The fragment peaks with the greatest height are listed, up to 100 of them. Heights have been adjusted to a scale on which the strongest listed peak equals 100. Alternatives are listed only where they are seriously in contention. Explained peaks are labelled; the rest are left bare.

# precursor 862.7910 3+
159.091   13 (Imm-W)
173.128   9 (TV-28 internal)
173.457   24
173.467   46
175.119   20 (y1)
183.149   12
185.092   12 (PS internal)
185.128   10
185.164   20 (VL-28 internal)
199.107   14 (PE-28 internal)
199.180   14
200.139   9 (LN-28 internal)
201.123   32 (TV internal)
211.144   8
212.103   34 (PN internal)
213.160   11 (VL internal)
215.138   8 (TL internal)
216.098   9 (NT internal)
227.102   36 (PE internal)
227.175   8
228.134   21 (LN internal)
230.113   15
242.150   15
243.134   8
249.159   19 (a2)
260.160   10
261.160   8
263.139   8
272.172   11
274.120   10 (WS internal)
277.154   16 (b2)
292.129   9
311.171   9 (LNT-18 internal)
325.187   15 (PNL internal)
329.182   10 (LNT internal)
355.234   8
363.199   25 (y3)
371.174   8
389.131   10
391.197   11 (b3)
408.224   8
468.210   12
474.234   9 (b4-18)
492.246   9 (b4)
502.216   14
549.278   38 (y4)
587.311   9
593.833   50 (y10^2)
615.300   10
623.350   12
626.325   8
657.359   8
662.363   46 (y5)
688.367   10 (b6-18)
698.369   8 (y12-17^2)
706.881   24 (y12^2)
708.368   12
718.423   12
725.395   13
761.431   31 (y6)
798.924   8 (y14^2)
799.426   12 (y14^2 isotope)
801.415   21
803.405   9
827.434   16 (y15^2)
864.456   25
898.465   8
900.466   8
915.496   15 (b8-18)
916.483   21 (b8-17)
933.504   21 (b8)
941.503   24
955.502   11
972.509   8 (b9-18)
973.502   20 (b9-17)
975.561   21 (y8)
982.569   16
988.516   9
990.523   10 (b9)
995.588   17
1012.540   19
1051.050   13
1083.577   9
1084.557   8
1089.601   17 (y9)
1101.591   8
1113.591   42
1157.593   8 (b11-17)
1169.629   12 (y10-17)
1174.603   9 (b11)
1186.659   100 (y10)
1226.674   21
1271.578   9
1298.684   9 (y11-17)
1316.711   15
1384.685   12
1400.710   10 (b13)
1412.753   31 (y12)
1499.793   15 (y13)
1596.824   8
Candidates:
1. YLNTLTNLGPSPEPNLTVLWSTR: 0.99
Mods: none
Calculated monoisotopic mass: 2585.3490 Da
Intensity explained: 59%

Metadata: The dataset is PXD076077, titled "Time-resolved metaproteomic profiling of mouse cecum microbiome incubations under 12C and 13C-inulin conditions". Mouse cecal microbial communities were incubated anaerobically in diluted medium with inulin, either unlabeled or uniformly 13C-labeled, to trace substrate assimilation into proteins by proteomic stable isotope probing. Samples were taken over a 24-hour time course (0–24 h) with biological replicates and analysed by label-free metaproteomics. Digested with trypsin. For these measurements the instrument was Orbitrap Fusion and fragmentation was done by HCD.